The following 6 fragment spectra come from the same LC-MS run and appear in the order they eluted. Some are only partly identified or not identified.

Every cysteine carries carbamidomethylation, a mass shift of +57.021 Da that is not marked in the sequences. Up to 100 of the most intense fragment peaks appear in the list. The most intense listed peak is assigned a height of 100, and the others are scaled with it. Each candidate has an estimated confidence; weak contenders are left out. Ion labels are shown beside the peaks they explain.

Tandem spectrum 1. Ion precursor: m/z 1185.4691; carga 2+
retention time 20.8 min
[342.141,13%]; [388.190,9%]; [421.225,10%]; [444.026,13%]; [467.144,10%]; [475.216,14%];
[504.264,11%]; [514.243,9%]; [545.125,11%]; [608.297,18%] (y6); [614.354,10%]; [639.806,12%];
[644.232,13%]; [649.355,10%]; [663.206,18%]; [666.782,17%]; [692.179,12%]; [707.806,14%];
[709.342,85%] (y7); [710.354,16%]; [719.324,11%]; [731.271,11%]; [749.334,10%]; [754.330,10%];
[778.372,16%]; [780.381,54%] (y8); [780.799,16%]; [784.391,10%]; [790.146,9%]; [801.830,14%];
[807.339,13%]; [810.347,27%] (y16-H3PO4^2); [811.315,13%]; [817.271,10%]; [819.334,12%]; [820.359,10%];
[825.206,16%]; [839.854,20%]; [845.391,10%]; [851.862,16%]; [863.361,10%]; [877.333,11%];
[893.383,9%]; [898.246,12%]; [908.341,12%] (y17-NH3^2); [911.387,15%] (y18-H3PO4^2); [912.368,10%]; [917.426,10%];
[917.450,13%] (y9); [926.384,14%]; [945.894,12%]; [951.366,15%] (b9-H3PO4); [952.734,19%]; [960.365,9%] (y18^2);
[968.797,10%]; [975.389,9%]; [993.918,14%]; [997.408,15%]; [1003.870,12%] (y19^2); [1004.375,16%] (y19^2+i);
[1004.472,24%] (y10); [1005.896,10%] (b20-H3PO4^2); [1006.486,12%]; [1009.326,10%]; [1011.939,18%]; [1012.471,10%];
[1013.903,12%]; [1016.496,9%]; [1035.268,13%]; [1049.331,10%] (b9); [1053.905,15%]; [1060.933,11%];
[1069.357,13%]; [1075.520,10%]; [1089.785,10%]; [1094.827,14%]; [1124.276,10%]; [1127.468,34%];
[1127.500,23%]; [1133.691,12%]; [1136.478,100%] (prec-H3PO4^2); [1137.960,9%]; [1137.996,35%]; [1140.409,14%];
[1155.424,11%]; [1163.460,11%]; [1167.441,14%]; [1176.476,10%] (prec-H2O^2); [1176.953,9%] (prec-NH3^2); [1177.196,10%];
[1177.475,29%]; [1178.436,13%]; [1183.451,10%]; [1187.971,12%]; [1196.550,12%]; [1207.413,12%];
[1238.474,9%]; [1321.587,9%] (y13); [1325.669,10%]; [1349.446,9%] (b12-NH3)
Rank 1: YSISSDNS[+79.9663]DTTDSHATSTSASR
Certainty: fair
Could also be: YSISS[+79.9663]DNSDTTDSHATSTSASR (speculative)
The doubt is over which residue is modified.
Source protein: E3 ubiquitin-protein ligase Jade-2 (JADE2, Q9NQC1)
Taxon: Homo sapiens

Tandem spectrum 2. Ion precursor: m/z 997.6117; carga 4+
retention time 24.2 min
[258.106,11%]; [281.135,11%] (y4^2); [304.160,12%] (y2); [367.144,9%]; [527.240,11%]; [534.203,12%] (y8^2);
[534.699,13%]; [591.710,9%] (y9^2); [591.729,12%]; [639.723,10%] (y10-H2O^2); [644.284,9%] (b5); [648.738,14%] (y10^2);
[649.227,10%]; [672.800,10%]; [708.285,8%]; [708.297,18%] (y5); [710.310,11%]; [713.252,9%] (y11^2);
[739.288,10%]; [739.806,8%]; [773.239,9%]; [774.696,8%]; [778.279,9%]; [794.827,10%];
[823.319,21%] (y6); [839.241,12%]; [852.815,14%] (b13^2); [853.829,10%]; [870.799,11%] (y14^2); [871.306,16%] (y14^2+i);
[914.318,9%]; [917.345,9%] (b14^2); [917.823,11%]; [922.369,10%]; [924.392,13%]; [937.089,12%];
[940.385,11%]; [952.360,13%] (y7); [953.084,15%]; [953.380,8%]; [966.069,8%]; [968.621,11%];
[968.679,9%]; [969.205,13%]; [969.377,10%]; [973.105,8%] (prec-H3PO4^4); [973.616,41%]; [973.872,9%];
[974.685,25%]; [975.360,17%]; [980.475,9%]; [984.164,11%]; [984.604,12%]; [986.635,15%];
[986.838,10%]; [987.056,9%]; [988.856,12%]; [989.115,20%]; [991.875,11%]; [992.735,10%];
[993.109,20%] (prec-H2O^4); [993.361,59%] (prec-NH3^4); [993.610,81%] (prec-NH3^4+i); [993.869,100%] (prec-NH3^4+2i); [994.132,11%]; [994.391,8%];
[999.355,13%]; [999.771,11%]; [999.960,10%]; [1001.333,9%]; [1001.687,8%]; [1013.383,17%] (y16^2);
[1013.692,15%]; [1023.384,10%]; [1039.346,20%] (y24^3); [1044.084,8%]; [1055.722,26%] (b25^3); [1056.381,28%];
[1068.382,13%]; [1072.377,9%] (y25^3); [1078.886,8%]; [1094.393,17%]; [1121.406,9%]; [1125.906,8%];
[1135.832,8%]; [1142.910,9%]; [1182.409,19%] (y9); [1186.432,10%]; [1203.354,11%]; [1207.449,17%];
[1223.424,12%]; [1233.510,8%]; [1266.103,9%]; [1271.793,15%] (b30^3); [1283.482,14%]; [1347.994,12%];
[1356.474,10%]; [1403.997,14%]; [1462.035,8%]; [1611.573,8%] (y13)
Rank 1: EKQEEEVDY[+79.9663]ESEEEEEREGEENDDEDM[+15.9949]QEER
Certainty: good
Could also be: EKQEEEVDYES[+79.9663]EEEEEREGEENDDEDM[+15.9949]QEER (speculative)
The doubt is over which residue is modified.
Intensity explained: 40%
Bond coverage: 18 of 30
Source protein: DNA-directed RNA polymerase I subunit RPA1 (POLR1A, O95602)
Taxon: Homo sapiens

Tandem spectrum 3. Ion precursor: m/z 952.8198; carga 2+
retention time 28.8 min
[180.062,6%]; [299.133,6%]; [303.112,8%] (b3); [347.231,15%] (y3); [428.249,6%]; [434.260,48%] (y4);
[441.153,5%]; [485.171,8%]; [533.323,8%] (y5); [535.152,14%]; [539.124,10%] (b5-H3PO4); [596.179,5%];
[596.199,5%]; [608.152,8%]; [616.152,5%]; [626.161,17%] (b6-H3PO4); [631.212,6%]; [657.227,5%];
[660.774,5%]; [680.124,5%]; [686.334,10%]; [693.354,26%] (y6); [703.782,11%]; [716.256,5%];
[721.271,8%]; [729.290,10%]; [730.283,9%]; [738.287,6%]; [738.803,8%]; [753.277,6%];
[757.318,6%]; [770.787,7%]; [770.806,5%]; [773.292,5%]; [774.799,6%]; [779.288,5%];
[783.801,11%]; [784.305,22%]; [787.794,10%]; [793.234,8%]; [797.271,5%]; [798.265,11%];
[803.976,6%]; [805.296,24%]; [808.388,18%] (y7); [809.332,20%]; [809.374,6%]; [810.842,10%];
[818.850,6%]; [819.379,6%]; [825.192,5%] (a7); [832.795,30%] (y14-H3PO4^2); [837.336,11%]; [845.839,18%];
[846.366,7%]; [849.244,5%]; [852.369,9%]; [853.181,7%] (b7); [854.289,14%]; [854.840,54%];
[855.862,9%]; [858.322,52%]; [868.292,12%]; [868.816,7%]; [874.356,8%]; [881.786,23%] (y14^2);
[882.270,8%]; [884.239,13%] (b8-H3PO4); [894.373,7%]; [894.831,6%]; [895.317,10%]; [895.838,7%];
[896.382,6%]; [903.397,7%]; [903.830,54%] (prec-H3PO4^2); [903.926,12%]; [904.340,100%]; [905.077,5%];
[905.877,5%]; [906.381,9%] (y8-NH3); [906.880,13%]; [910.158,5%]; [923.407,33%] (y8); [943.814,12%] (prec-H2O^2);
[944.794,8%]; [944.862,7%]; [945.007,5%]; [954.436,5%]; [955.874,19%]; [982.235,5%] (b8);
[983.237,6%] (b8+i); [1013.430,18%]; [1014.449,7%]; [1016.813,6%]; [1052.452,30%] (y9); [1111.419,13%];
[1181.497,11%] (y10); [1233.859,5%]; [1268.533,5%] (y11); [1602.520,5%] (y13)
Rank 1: AACS[+79.9663]S[+79.9663]SEEDDCVSLSK
Certainty: good
Could also be: none close
Intensity explained: 32%
Bond coverage: 11 of 15
Source protein: Mitochondrial fission regulator 1-like (MTFR1L, Q9H019)
Taxon: Homo sapiens

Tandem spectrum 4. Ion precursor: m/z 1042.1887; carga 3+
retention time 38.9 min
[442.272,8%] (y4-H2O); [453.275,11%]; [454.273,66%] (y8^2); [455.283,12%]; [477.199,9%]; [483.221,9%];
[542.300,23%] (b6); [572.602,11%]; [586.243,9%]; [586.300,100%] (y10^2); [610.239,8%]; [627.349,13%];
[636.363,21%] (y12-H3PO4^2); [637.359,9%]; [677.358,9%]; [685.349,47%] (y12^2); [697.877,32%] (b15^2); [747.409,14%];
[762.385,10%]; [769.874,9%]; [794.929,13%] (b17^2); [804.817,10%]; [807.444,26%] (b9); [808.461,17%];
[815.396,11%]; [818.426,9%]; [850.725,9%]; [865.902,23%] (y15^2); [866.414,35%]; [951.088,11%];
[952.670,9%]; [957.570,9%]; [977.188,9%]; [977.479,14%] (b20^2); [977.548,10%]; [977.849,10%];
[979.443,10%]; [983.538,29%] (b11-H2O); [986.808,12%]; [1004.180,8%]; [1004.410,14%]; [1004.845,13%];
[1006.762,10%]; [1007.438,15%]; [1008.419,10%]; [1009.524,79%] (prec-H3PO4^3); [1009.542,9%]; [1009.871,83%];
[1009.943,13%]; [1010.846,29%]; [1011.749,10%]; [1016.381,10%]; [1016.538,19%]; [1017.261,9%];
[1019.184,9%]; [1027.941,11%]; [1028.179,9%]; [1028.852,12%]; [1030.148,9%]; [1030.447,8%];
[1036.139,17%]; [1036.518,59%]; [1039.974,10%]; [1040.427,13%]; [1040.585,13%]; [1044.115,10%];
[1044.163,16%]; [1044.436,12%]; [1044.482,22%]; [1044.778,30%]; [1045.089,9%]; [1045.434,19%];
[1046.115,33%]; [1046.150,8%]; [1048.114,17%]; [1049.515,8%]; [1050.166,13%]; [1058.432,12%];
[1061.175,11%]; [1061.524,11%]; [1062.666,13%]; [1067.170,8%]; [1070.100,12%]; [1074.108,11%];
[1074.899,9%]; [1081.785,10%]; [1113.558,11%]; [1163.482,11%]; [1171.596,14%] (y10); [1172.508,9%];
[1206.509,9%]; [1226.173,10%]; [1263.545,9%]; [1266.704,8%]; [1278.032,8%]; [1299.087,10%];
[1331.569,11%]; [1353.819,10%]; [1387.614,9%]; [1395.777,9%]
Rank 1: AATAARPPAPPPAPQPPS[+79.9663]PTPS[+79.9663]PPRPTLAR
Certainty: good
Could also be: none close
Intensity explained: 30%
Bond coverage: 7 of 29
Source protein: Proline-rich AKT1 substrate 1 (AKT1S1, Q96B36)
Taxon: Homo sapiens

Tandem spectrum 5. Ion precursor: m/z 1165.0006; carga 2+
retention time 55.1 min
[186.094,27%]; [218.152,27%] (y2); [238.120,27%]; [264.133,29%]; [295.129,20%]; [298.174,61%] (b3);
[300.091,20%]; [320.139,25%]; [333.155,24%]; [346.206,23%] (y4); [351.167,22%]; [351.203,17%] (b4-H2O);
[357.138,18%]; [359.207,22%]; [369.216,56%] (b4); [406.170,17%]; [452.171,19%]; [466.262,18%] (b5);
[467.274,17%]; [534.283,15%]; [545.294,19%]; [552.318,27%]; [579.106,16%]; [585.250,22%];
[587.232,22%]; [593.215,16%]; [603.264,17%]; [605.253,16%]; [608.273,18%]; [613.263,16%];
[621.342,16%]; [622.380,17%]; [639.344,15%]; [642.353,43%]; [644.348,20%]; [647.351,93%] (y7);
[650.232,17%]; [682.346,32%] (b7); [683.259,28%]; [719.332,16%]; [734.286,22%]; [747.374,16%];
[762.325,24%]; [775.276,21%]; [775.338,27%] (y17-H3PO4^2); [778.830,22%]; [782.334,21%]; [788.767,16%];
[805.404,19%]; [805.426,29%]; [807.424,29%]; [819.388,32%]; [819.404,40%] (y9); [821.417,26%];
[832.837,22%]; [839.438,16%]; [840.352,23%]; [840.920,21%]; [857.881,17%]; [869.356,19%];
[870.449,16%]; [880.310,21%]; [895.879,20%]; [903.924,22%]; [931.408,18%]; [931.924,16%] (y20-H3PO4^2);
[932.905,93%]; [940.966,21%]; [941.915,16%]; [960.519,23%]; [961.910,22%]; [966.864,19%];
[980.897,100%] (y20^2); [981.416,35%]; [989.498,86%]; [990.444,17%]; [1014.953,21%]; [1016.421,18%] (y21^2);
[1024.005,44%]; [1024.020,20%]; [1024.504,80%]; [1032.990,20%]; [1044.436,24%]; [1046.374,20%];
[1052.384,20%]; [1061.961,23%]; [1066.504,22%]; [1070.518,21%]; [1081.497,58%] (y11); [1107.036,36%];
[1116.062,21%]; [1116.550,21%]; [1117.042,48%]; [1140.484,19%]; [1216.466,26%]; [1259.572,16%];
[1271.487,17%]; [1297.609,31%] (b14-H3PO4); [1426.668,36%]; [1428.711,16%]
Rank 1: SPLAPSEGAGS[+79.9663]DVFDGDLGMGAAK
Certainty: fair
Could also be: SPLAPS[+79.9663]EGAGSDVFDGDLGMGAAK (speculative)
The doubt is over which residue is modified.
Source protein: Receptor tyrosine-protein kinase erbB-2 (ERBB2, P04626)
Taxon: Homo sapiens

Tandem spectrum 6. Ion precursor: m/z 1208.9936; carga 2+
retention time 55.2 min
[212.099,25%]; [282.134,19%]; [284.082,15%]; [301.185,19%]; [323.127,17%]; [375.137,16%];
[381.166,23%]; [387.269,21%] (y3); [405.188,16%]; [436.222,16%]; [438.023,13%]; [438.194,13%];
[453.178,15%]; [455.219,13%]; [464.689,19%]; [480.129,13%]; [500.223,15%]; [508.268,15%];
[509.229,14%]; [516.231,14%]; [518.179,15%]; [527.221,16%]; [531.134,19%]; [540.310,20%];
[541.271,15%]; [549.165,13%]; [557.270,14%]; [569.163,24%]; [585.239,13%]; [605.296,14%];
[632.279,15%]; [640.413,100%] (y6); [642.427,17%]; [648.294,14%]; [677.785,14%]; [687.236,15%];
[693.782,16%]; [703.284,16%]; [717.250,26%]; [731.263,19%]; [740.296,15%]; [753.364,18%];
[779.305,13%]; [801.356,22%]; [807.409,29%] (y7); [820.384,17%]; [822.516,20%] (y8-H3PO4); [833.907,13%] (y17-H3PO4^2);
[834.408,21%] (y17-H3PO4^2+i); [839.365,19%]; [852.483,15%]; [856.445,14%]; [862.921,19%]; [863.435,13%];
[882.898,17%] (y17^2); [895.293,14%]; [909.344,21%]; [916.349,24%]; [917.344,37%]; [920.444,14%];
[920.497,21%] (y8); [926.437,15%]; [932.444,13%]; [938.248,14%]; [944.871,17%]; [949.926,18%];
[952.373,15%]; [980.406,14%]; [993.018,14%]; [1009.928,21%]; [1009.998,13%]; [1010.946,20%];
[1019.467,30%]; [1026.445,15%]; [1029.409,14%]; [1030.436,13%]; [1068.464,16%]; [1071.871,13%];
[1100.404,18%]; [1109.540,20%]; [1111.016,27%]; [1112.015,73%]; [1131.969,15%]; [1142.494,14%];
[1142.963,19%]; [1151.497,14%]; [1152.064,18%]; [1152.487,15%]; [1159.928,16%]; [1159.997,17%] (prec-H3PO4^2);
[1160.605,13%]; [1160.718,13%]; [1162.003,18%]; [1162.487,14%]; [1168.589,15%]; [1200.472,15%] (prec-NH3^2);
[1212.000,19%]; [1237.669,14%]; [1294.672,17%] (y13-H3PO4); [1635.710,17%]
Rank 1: S[+79.9663]PSDEGPGSMGDDGQLS[+79.9663]PGVLVR
Certainty: good
Could also be: SPS[+79.9663]DEGPGSMGDDGQLS[+79.9663]PGVLVR (speculative)
The doubt is over which residue is modified.
Intensity explained: 16%
Bond coverage: 5 of 22
Source protein: Mitogen-activated protein kinase kinase kinase kinase 1 (MAP4K1, Q92918)
Taxon: Homo sapiens

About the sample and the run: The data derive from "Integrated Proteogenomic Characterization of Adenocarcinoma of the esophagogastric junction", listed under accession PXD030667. Derived from Homo sapiens. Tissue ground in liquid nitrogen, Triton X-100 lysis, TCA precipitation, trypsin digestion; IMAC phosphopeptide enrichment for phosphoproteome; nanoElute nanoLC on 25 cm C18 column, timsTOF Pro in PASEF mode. The proteins were cleaved with trypsin.